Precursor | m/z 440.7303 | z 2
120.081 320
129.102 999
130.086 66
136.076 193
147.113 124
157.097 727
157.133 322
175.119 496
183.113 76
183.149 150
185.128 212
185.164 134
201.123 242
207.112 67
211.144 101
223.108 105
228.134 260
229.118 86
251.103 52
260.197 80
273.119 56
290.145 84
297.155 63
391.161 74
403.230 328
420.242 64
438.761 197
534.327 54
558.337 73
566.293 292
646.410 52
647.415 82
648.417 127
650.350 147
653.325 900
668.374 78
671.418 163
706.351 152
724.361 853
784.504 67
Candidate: INSDYLR [low, 60%] or another sequence or form [low, 40%]
Neutral mass: 879.446 Da
Peak labels: y1 175.119, y4 566.293, y5 653.325, b2 228.134, b3-H2O 297.155, Imm-Y 136.076

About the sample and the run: In terms of species, the sample is from Homo sapiens. Sample conditions: strain: SUM159; material: cancer cells; resistance: MZ1-resistant; extract: total proteome. Proteins were proteolysed with trypsin. Fragmentation method: HCD.